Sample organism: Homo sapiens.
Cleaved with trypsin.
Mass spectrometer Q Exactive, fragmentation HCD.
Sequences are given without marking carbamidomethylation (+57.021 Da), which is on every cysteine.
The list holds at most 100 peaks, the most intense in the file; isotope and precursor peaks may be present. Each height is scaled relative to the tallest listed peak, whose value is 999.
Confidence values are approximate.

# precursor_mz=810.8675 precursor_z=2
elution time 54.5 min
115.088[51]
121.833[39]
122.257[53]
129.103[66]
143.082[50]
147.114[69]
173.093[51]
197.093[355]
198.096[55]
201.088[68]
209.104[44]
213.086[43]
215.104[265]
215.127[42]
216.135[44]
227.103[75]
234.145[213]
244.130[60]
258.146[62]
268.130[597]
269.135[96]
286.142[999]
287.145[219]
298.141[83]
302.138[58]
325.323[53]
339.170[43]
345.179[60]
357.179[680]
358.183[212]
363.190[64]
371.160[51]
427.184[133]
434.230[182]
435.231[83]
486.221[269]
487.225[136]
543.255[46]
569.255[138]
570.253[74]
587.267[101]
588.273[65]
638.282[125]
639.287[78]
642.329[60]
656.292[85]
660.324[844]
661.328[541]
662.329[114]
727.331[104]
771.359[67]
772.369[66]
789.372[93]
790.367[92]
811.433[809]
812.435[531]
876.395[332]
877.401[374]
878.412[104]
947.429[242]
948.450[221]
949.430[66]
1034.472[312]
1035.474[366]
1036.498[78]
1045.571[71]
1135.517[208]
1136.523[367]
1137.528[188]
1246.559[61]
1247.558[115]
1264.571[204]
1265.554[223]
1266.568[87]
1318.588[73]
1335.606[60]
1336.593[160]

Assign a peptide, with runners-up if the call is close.
[+42.0106]-ATAAETSASEPEAESK
Certainty: high, 99%

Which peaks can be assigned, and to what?
b3 286.142
y6 660.324
b4 357.179
b3-H2O 268.130
y6 M+1 661.328
y8 M+1 877.401
y10 M+1 1035.474
b2-H2O 197.093
y8 876.395
y10 1034.472
b5 486.221
b2 215.104
y9 947.429
b3 M+1 287.145
y2 234.145
b4 M+1 358.183
y11 1135.517
y12 1264.571
y4 434.230
b6-H2O 569.255
b5 M+1 487.225
internal EPEA 427.184
y12-NH3 1247.558
y6 M+2 662.329
b8-H2O 727.331
b6 587.267
b3-H2O M+1 269.135
y7 789.372
b7-H2O 656.292
y4 M+1 435.231
internal PEA 298.141
internal EP 227.103
b6-H2O M+1 570.253
y13-NH3 1318.588
y1 147.114
internal AE 201.088
y7-H2O 771.359
y7-H2O M+1 772.369
y1-H2O 129.103
b6 M+1 588.273
y3 363.190
a3 258.146
y12-H2O 1246.559
internal TAA 244.130
y3-H2O 345.179
y13 1335.606
internal AET 302.138
b2-H2O M+1 198.096
internal AA-CO 115.088
internal TA 173.093
internal AA 143.082
y2-H2O 216.135
b4-H2O 339.170

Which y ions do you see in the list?
y1, y2, y3, y4, y6, y7, y8, y9, y10, y11, y12 and y13.